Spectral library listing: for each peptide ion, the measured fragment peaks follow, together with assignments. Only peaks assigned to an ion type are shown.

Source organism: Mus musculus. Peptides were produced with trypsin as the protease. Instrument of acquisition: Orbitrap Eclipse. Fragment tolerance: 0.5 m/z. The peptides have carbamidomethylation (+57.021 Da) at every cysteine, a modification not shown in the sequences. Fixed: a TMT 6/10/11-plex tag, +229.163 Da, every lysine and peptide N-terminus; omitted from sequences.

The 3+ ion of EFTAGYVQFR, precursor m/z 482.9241
<peaks>
322.2 / 332 (y2)
359.2 / 801 (b1)
450.3 / 903 (y3)
478.2 / 227 (a2)
506.3 / 665 (b2)
507.2 / 192 (b2 iso1)
549.3 / 868 (y4)
550.4 / 344 (y4 iso1)
579.3 / 290 (a3)
589.3 / 868 (b3-H2O)
590.3 / 290 (b3-H2O iso1)
607.4 / 762 (b3)
608.3 / 192 (b3 iso1)
650.4 / 167 (a4)
678.3 / 369 (b4)
679.3 / 168 (b4 iso1)
712.4 / 216 (y5)
735.4 / 1000 (b5)
736.5 / 152 (b5 iso1)
769.4 / 681 (y6)
770.4 / 182 (y6 iso1)
840.4 / 169 (y7)
841.3 / 58 (y7 iso1)
898.4 / 135 (b6)
899.5 / 48 (b6 iso1)
</peaks>
Chance of being right: 0.99

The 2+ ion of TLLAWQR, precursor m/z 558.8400
<peaks>
286.2 / 124 (y2-NH3)
303.3 / 113 (y2 or a1)
331.2 / 151 (b1)
416.3 / 50 (a2)
426.3 / 32 (b2-H2O)
444.3 / 229 (b2)
489.3 / 45 (y3)
529.5 / 82 (a3)
550.1 / 102 (parent-H2O^2)
628.5 / 1000 (b4)
656.4 / 21 (y5-NH3)
673.4 / 121 (y5)
786.6 / 304 (y6)
814.6 / 226 (b5)
942.5 / 165 (b6)
</peaks>
Chance of being right: 0.99

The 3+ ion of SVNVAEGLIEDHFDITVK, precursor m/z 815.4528
<peaks>
376.3 / 1000 (y1)
377.4 / 266 (y1 iso1)
444.0 / 247 (b7^2)
458.3 / 174 (y2-NH3)
475.3 / 287 (y2)
545.1 / 276 (y7^2)
576.4 / 484 (y3)
602.3 / 224 (y8^2)
629.4 / 537 (b4)
700.3 / 344 (b5)
747.6 / 433 (b12^2)
886.5 / 514 (b7)
887.4 / 171 (b7 iso1)
951.6 / 348 (y6)
952.7 / 200 (y6 iso1)
999.6 / 376 (b8)
1203.6 / 190 (y8)
1241.8 / 155 (b10)
1356.8 / 300 (b11)
1357.8 / 224 (b11 iso1)
</peaks>
Chance of being right: 0.99

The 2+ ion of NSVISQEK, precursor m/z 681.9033
<peaks>
316.3 / 208 (a1)
344.2 / 504 (b1)
376.3 / 583 (y1)
377.2 / 38 (y1 iso1)
403.3 / 254 (a2)
413.3 / 88 (b2-H2O)
431.3 / 830 (b2)
432.2 / 78 (b2 iso1)
502.4 / 467 (a3)
505.4 / 290 (y2)
512.3 / 137 (b3-H2O)
530.4 / 1000 (b3)
531.3 / 69 (b3 iso1)
615.4 / 115 (y3-H2O or a4)
633.4 / 224 (y3)
643.5 / 717 (b4)
673.4 / 418 (parent-H2O^2)
702.5 / 116 (a5 or y4-H2O)
712.4 / 49 (b5-H2O)
720.4 / 878 (y4)
730.5 / 275 (b5)
815.5 / 29 (y5-H2O)
830.5 / 79 (a6)
833.6 / 578 (y5)
840.5 / 88 (b6-H2O)
858.5 / 171 (b6)
932.5 / 198 (y6)
959.6 / 69 (a7)
987.6 / 233 (b7)
988.5 / 33 (b7 iso1)
1001.6 / 33 (y7-H2O)
1019.6 / 296 (y7)
</peaks>
Chance of being right: 0.99